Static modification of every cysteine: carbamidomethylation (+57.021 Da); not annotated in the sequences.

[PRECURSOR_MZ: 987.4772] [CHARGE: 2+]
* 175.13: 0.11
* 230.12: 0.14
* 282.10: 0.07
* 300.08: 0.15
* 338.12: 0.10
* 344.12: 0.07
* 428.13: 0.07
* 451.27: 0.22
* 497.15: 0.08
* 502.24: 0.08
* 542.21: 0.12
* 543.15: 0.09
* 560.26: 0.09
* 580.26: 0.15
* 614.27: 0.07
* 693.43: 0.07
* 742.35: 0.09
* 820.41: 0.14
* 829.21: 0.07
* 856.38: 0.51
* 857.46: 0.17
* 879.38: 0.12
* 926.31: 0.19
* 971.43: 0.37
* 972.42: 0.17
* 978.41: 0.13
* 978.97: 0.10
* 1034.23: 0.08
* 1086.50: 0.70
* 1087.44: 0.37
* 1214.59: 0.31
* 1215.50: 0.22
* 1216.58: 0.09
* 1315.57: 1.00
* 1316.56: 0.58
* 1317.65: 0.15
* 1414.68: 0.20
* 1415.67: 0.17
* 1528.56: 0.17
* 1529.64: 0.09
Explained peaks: y(1) +R 175.13, y(2) +Y 338.12, y(3) +L 451.27, y(4) +E 580.26, y(5) +L 693.43, y(6) +Y 856.38, y(7) +D 971.43, y(8) +D 1086.50, y(9) +K 1214.59, y(10) +T 1315.57, y(11) +V 1414.68, y(12) +N 1528.56, y(13)^2 +Q 829.21, y(14)^2 +T 879.38, b(5) 560.26, b(9)^2 502.24, b(3)-18 300.08, b(4)-18 428.13, b(5)-18 542.21, b(7)-18 742.35, parent-18^2 978.41, y(6) 13C 857.46, y(7) 13C 972.42, y(8) 13C 1087.44, y(9) 13C 1215.50, y(10) 13C 1316.56, y(11) 13C 1415.67, y(12) 13C 1529.64
Rank 1: ESTQNVTKDDYLELYR
Assignment confidence: 0.99
Lower-ranked matches: none
Bond coverage: 14 of 15
Source protein: ATP-binding region, ATPase-like (Tery_4127, Q10X89)
Position in protein: 221-236
Residues the ladder does not order: E1-S2

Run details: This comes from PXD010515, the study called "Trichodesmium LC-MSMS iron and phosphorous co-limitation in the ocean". The sample comes from Trichodesmium erythraeum IMS101. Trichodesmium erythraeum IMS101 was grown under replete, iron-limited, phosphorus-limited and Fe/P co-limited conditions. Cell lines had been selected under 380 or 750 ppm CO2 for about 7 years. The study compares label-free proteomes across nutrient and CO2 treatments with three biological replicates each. Sample details: strain: IMS101. Enzymatic digestion was performed using trypsin. MS/MS acquired on Orbitrap Fusion. The fragment scans are low resolution (about ±0.5 m/z).